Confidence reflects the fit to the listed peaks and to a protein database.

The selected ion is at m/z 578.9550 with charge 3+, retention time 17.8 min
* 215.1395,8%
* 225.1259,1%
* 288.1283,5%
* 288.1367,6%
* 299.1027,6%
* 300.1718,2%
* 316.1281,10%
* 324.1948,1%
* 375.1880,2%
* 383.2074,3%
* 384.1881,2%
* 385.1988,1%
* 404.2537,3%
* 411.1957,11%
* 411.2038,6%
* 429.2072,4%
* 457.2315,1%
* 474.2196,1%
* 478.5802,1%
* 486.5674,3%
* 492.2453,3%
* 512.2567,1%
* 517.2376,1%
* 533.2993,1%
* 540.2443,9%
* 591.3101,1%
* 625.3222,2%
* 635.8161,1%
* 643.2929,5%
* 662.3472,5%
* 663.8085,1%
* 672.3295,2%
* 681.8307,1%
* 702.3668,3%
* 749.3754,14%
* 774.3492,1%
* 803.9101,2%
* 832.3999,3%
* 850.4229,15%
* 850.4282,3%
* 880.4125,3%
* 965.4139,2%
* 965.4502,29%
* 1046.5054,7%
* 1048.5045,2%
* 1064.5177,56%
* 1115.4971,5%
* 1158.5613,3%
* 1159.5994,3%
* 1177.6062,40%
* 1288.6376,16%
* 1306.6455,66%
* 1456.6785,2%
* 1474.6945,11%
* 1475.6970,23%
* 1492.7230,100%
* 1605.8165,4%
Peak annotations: 215.1395 -> a2, 225.1259 -> b2-H2O, 300.1718 -> internal-LW, 316.1281 -> internal-WE, 375.1880 -> y6++, 404.2537 -> y3, 411.2038 -> b3-H2O, 429.2072 -> b3, 474.2196 -> y8-H2O++, 533.2993 -> y4, 540.2443 -> b4-H2O, 662.3472 -> y5, 749.3754 -> y6, 832.3999 -> y7-H2O, 850.4282 -> y7, 965.4502 -> y8, 1046.5054 -> y9-H2O, 1064.5177 -> y9, 1159.5994 -> y10-H2O, 1177.6062 -> y10, 1288.6376 -> y11-H2O, 1306.6455 -> y11, 1474.6945 -> y12-H2O, 1475.6970 -> y12-NH3, 1492.7230 -> y12, 1605.8165 -> y13
Best match: ELWEIVDTSEETRK 0.99
Chemical formula: C75H119N19O28
Calculated mass: 1733.8472 Da
Bonds covered: 11 of 13
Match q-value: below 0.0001
Taxon: Akkermansia muciniphila
Neutral mass: 1733.843 Da

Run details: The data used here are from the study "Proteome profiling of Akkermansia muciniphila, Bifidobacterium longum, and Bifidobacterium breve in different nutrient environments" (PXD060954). organism=Akkermansia muciniphila ATCC BAA-835. Conditions of this sample: strain: ATCC BAA-835; treatment: monoculture; medium: BHI base medium; material: cell pellet; time: 24 h. Digestion: trypsin. Measurements were performed with timsTOF Pro as the instrument.